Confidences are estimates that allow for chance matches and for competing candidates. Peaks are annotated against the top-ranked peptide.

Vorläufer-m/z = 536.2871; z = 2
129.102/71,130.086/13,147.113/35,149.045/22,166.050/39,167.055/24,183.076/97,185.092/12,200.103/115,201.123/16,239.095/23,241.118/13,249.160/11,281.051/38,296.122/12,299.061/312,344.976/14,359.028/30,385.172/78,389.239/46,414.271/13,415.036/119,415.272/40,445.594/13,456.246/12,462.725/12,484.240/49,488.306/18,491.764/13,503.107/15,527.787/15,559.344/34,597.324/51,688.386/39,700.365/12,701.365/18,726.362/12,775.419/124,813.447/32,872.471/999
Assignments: 147.113 is y1 +K, 389.239 is y3 +LE, 488.306 is y4 +V, 559.344 is y5 +A, 688.386 is y6 +E, 775.419 is y7 +S, 872.471 is y8 +P, 200.103 is b2 +AQ, 129.102 is y1-18, 130.086 is y1-17, 491.764 is y9-18^2, 183.076 is b2-17, 185.092 is int. PS, 385.172 is int. PSEA, 484.240 is int. PSEAV, 597.324 is int. PSEAVL
Suggested sequence: AQPSEAVLEK (high)
Mods: none
Calculated mass: 1070.5608 Da
Matched intensity: 67%
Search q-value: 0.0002
Measured neutral mass: 1070.560 Da

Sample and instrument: The sample comes from Arabidopsis thaliana. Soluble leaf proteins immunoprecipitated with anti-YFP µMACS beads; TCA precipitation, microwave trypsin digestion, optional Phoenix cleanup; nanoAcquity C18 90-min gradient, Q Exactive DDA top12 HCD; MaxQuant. Sample conditions: strain: Col-0; extract: anti-YFP co-immunoprecipitate. For digestion, trypsin was used. Acquired on Q Exactive. Multiply charged fragments may be listed at their singly charged m/z, since the data were charge-deconvoluted.